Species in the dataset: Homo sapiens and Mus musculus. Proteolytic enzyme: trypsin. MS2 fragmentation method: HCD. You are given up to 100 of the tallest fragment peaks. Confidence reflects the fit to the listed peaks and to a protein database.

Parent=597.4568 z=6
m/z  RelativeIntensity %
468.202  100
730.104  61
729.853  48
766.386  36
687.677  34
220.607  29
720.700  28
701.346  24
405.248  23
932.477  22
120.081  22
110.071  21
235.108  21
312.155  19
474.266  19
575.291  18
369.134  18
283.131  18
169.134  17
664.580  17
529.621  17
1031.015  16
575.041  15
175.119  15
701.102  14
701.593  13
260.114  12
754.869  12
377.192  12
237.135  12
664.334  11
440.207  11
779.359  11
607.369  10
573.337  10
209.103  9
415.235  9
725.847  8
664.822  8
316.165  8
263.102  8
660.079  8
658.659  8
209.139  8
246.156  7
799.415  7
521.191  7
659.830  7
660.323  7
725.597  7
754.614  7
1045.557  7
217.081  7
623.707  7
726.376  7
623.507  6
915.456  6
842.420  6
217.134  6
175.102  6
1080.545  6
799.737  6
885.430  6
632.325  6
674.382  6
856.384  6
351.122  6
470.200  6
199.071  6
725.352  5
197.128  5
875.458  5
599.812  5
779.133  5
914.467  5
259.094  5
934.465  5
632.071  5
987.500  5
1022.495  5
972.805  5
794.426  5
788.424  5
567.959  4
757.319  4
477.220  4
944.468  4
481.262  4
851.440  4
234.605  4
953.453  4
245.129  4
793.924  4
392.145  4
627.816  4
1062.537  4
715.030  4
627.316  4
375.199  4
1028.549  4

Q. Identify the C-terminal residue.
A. Arginine [R].

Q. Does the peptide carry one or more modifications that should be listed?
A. Yes, this peptide carries carbamidomethylation on C3.

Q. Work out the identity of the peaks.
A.
110.07 H immonium
120.08 F immonium
175.12 y1
209.10 b2
234.61 b4 2+
283.13 b5 2+
312.16 internal-PVD
351.12 b3-H2O
369.13 b3
392.15 internal-DFE
405.25 y10 3+
440.21 a4
468.20 b4
521.19 internal-DFEE
529.62 y13 3+
567.96 y14 3+
607.37 y10 2+
658.66 y17 3+
687.68 y18 3+
720.70 y19 3+
766.39 y20 3+
779.36 b7
793.92 y13 2+
794.43 y13 2+ isotope
799.42 y21 3+
842.42 y22 3+
851.44 y14 2+
885.43 y23 3+
934.47 y24 3+
972.81 y25 3+
987.50 y17 2+
1022.50 y18-NH3 2+
1031.02 y18 2+
1080.55 y19 2+

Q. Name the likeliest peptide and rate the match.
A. HAC(cam)VPVDFEEVHVSSNADEEDIRNAIMAIRR, probability 99%

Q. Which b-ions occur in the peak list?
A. b2, b3, b4, b5 and b7.